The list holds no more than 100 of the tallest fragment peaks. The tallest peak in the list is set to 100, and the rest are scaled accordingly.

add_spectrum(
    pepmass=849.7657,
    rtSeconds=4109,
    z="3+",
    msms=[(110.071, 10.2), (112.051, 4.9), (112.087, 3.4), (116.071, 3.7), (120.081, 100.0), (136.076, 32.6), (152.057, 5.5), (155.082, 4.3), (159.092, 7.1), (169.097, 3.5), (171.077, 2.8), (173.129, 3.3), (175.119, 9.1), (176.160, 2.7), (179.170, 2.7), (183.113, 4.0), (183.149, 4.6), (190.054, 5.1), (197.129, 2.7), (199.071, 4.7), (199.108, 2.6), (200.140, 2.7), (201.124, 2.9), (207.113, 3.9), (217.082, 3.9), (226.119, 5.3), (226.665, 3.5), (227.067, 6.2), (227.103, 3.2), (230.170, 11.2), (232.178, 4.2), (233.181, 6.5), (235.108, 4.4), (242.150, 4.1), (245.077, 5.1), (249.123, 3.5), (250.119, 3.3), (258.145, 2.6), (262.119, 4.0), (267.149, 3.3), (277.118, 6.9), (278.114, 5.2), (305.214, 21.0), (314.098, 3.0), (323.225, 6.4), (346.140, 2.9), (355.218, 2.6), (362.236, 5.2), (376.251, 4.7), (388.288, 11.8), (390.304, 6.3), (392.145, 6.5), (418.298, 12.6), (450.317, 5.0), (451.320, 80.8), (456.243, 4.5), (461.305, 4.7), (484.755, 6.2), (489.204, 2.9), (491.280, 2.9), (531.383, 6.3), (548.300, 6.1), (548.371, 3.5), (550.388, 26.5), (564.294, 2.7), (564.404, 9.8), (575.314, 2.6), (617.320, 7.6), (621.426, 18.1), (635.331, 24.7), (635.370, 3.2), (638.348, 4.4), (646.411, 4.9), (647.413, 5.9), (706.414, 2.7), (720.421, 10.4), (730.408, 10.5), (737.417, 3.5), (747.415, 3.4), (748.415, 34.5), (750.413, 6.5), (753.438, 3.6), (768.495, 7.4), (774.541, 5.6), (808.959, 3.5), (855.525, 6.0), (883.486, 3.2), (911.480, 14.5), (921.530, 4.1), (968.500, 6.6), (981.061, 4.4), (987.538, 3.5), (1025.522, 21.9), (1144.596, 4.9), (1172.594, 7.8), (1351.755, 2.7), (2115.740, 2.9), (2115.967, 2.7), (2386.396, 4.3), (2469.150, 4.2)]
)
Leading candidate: [+304.2071]-GGESIYGGFFEDESFAVK[+304.2071]
How sure: confident, 99%
Mods: a TMTpro tag on the N-terminus and a TMTpro tag on K18 | Elemental formula: C105[13C]14H173N21[15N]4O36 | Calculated monoisotopic mass: 2546.2826 Da | Precursor mass error: -2.9 ppm | Share of listed intensity explained: 63% | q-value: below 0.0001 | Protein match: Peptidyl-prolyl cis-trans isomerase G (PPIG, Q13427) | Position in protein: 86-103 | Organism: Homo sapiens | Order not fixed by the main ion series: G2-E3, F10-E13
Fragment ions:
- immonium F, 120.081
- immonium Y, 136.076
- int. SI-CO, 173.129
- int. SI-H2O, 183.113
- int. ES-H2O, 199.071
- int. SI, 201.124
- int. SF-CO, 207.113
- int. ES, 217.082
- int. ED-H2O, 227.067
- int. SF, 235.108
- int. ED, 245.077
- int. FE-CO, 249.123
- int. GGF, 262.119
- int. FE, 277.118
- int. YGG, 278.114
- cleaved tag, 305.214
- b1, 362.236
- int. FED, 392.145
- y1, 451.320
- b3, 548.300
- y2, 550.388
- b4-H2O, 617.320
- y3, 621.426
- b4, 635.331
- a5, 720.421
- b5-H2O, 730.408
- b5, 748.415
- y4, 768.495
- y5, 855.525
- a6, 883.486
- b6, 911.480
- b7, 968.500
- b8, 1025.522
- a9, 1144.596
- b9, 1172.594

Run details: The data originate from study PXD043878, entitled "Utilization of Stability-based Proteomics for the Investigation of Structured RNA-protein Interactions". Species sampled: Homo sapiens. The sample: strain: LNCaP; material: nuclear lysate. Enzyme: trypsin. Fragment spectra were generated by HCD and measured on Orbitrap Exploris 480.